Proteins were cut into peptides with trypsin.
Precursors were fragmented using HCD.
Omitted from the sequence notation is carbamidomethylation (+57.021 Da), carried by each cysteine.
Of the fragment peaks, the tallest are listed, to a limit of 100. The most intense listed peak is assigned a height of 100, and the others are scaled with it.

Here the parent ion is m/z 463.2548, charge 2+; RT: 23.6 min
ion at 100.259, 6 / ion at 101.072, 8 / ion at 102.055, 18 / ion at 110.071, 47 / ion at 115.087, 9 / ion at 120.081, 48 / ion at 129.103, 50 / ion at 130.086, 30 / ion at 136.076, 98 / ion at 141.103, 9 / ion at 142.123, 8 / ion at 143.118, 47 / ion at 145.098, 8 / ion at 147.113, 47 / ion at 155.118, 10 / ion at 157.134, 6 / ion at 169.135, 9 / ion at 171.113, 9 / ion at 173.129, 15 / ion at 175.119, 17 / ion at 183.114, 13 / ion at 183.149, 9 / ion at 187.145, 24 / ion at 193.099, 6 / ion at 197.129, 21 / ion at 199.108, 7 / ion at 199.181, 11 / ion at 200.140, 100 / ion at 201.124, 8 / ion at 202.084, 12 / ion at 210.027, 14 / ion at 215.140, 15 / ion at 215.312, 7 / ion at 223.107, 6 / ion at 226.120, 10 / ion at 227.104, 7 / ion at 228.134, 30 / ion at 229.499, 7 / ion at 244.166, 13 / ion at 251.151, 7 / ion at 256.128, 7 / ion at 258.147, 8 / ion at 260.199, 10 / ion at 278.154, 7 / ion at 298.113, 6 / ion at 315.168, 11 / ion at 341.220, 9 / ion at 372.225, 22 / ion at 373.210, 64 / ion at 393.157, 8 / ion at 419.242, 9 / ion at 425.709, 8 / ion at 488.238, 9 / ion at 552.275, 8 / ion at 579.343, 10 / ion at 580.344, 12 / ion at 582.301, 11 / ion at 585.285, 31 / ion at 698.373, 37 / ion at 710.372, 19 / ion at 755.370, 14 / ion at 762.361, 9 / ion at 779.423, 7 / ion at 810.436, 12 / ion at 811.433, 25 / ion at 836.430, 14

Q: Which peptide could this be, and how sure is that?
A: NILPDPEK
How sure: 0.99
Other possibilities: n/a

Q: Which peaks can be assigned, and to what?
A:
200.14	a2
373.21	y3
129.10	y1-H2O
147.11	y1
698.37	y6
585.29	y5
228.13	b2
130.09	y1-NH3
102.06	imm. E
762.36	b7-NH3
488.24	y4
341.22	b3
258.15	y2-H2O